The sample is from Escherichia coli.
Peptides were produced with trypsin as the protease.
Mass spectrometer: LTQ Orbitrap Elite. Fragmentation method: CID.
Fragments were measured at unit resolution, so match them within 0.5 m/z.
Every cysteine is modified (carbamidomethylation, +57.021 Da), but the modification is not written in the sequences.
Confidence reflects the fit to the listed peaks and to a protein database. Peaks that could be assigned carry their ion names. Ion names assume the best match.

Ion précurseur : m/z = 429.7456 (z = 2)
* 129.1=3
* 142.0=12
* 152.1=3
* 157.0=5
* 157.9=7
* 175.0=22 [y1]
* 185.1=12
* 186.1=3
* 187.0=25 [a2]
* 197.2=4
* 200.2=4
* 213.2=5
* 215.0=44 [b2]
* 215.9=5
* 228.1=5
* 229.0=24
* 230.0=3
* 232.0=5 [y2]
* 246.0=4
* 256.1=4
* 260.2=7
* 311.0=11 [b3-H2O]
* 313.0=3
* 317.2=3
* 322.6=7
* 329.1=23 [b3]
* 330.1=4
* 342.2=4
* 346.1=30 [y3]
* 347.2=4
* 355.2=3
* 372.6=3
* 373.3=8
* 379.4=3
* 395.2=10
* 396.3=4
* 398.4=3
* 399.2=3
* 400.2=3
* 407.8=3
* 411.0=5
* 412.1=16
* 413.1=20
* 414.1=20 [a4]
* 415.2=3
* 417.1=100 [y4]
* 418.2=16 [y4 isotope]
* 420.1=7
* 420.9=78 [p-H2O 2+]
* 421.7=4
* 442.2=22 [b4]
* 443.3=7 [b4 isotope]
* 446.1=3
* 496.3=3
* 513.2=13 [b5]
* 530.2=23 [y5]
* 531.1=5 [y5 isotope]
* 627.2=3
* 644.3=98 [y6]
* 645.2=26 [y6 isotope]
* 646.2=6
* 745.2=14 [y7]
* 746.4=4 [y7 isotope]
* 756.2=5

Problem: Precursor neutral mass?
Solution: Subtract 1.00728 from the m/z and multiply the result by 2: 857.477 Da.

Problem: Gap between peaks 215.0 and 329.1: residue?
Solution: The gap is 114.1, which matches asparagine (N), residue mass 114.0.

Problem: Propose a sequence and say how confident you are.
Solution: ITNLANGR (0.99)